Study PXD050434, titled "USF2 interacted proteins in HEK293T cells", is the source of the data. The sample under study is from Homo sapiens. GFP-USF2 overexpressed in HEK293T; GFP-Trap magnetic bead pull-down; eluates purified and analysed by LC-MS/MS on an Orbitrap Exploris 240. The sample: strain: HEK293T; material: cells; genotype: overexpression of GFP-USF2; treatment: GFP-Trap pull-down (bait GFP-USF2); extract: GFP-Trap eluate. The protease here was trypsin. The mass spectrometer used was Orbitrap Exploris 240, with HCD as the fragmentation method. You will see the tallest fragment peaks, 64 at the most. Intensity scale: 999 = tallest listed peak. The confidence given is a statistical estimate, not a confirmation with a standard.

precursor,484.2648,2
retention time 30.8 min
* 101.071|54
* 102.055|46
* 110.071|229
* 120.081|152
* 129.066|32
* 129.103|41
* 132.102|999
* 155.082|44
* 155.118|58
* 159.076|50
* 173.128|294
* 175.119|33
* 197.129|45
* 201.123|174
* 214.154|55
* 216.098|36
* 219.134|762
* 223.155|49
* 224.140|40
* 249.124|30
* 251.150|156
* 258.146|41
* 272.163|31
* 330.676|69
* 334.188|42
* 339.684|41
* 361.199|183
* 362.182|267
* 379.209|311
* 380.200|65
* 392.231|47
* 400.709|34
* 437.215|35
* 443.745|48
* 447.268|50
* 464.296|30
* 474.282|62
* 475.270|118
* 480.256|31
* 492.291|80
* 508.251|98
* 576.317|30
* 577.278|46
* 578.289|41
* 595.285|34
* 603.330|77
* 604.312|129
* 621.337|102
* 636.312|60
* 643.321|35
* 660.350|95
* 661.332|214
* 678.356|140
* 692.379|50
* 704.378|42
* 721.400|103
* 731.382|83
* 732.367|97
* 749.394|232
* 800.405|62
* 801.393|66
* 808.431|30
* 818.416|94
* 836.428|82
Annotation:
mz,ion
132.102,y1 +L
219.134,y2 +S
379.209,b3 +QLH
492.291,b4 +L
621.337,b5 +E
678.356,b6 +G
339.684,b6++
749.394,b7 +A
836.428,b8 +S
201.123,y2-H2O
272.163,y3-H2O
224.140,b2-H2O
361.199,b3-H2O
362.182,b3-NH3
474.282,b4-H2O
475.270,b4-NH3
603.330,b5-H2O
604.312,b5-NH3
660.350,b6-H2O
661.332,b6-NH3
330.676,b6-H2O++
731.382,b7-H2O
732.367,b7-NH3
818.416,b8-H2O
101.071,a1
214.154,a2
464.296,a4
721.400,a7
808.431,a8
129.066,internal-GA
159.076,internal-AS
216.098,internal-GAS
223.155,internal-LH-CO
251.150,internal-LH
437.215,internal-HLEG
102.055,imm(E)
110.071,imm(H)
Peptide candidates:
1. QLHLEGASL: 99%
Mods: none
Precursor error: +1.7 ppm
Explained intensity: 77%
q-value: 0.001
Protein match: Myosin-10 (MYH10, P35580)
Termini: one end was not made by the enzyme
Order taken from the database: Q1-H3